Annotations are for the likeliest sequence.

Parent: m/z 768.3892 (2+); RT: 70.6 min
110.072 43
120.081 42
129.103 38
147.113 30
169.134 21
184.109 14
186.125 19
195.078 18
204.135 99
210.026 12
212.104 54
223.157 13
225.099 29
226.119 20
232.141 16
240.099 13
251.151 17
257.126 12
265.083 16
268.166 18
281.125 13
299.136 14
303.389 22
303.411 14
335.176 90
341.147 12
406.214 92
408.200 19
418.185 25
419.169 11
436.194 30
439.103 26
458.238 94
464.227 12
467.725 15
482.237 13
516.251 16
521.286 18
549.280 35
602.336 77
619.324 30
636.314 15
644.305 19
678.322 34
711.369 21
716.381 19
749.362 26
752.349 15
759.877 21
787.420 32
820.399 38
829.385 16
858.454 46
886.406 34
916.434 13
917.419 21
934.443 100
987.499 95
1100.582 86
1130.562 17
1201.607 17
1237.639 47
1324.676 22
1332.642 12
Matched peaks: b9 = 934.443, y2 = 204.135, y10 = 987.499, y4 = 406.214, y3 = 335.176, y11 = 1100.582, y6 = 602.336, b2 = 212.104, y12 = 1237.639, y9 = 858.454, immonium H = 110.072, b8 = 820.399, y1-H2O = 129.103, b5 = 549.280, b6 = 678.322, y8 = 787.420, y12(2+) = 619.324, b4 = 436.194, y1 = 147.113, int SH = 225.099, b7 = 749.362, b4-H2O = 418.185, y13 = 1324.676, precursor-NH3(2+) = 759.877, b9-NH3 = 917.419, y14(2+) = 711.369, a4 = 408.200, y7 = 716.381, y2-H2O = 186.125, b2-NH3 = 195.078, int PVA = 268.166, a5 = 521.286, int HL = 251.151, b12 = 1201.607, b11 = 1130.562, b10(2+) = 516.251, b9(2+) = 467.725, b3 = 299.136, a2 = 184.109, int HL-CO = 223.157, b9-H2O = 916.434, b3-H2O = 281.125, b13 = 1332.642, b4-NH3 = 419.169
Sequence: NPSHLEAANPVAMGK
Posterior probability: 99%
Next best: none close
Calculated mass: 1534.7562 Da; Bonds covered: 14 of 14; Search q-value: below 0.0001; Protein: Probable 2-oxoadipate dehydrogenase complex component E1 homolog (Oadh, Q9VA02); Organism: Drosophila melanogaster
Probably co-isolated: QQPQPDQTAGFSEGGGAADPEGR (3+), giving y2 = 232.141, b2 = 257.126, y4 = 458.238, b4 = 482.237, y6 = 644.305, y9 = 829.385, y10 = 886.406

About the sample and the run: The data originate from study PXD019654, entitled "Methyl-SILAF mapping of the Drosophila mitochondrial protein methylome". Sample from Drosophila melanogaster. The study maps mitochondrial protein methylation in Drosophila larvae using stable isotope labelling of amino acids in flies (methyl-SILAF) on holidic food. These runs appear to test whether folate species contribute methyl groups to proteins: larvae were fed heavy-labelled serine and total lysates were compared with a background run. The proteins were cleaved with trypsin. Dissociation method: HCD.